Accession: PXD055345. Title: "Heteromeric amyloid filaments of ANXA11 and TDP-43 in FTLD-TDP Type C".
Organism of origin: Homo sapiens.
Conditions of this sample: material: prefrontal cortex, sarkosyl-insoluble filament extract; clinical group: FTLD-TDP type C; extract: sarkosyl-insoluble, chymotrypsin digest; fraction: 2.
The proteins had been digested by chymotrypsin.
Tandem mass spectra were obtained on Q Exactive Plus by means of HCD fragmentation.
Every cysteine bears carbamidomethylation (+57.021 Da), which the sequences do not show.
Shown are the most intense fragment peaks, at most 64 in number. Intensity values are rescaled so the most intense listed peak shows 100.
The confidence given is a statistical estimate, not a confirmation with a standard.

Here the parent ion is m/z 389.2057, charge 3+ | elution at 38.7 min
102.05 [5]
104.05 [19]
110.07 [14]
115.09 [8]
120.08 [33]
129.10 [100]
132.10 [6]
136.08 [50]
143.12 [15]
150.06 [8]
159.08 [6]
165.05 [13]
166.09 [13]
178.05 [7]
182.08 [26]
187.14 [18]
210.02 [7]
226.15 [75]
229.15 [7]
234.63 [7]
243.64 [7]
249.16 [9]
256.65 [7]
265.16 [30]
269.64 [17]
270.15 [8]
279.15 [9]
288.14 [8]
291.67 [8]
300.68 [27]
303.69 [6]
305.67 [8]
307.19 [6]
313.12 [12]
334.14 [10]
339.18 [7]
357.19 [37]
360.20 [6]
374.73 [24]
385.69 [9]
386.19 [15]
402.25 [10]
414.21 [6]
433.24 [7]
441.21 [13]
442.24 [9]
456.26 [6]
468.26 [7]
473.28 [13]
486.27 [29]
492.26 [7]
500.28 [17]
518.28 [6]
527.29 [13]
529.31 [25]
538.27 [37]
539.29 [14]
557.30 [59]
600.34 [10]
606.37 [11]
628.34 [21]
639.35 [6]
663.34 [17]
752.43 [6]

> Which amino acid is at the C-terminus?
Tyrosine, Y.

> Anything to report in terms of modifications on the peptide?
No.

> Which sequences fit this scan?
TLRDAAPKMY (confidence 0.99)

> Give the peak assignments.
182.08: y1, 313.12: y2, 441.21: y3, 538.27: y4, 269.64: y4^2, 486.27: b4, 243.64: b4^2, 557.30: b5, 279.15: b5^2, 628.34: b6, 468.26: b4-H2O, 234.63: b4-H2O^2, 539.29: b5-H2O, 270.15: b5-H2O^2, 305.67: b6-H2O^2, 187.14: a2, 529.31: a5, 600.34: a6, 357.19: internal PKM, 414.21: internal RDAA, 456.26: internal LRDA, 104.05: immonium M, 136.08: immonium Y

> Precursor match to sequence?
The calculated m/z is 389.2060, so the error is -0.7 ppm.